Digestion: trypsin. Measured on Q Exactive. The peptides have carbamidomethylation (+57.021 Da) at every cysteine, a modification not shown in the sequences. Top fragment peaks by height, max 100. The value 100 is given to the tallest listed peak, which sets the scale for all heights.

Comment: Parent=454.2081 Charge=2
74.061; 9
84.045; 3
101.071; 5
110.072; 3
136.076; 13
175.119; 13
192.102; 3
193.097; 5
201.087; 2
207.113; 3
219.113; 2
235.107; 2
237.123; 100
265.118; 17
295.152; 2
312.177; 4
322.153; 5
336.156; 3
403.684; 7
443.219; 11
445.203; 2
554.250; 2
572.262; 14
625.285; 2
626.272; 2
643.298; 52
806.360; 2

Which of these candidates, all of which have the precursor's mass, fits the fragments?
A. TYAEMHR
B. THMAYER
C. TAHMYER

Answer: A
Tally of matched b and y ions: 10 for A, 3 for B and 3 for C.

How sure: 0.99
Matched peaks:
- 74.06: a1
- 84.05: E-H2O immonium
- 110.07: H immonium
- 136.08: Y immonium
- 175.12: y1
- 201.09: int. AE
- 207.11: int. YA-CO
- 235.11: int. YA
- 237.12: a2
- 265.12: b2
- 295.15: y2-NH3
- 312.18: y2
- 322.15: y5++
- 336.16: b3
- 403.68: y6++
- 443.22: y3
- 445.20: precursor-H2O++
- 554.25: y4-H2O
- 572.26: y4
- 625.29: y5-H2O
- 626.27: y5-NH3
- 643.30: y5
- 806.36: y6